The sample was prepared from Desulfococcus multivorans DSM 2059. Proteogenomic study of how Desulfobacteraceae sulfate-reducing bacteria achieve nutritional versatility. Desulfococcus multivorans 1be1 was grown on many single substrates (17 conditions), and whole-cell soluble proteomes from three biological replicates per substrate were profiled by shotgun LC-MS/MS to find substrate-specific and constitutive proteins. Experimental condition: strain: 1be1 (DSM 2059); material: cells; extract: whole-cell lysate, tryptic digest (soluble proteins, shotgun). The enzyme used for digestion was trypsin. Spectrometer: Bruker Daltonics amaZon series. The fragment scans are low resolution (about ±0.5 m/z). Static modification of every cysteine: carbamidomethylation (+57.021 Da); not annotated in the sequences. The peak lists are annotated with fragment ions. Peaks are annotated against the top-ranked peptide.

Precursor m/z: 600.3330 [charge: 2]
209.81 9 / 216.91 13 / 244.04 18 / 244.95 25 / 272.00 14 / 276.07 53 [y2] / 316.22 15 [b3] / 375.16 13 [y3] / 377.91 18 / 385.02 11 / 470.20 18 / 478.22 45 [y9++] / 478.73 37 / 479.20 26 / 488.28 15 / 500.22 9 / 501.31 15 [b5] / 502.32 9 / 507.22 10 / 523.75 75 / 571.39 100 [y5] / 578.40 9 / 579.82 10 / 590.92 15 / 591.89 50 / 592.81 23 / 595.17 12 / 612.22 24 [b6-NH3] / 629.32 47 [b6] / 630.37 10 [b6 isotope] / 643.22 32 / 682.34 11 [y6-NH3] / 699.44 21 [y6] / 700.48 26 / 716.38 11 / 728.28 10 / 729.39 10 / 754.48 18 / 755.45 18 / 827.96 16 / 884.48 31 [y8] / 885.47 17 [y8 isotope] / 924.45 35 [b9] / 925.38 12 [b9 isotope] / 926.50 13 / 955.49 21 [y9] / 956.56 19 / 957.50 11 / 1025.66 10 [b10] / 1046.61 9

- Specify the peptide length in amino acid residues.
  It has 11 residues.

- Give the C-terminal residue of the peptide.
  Arginine, symbol R.

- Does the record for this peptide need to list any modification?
  None to report.

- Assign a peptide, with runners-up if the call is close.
  1. MIAGQQPVVTR, probability 0.99

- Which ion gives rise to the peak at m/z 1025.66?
  Peak m/z 1025.66 -> b10: the first 10 residues (MIAGQQPVVT), charge 1+.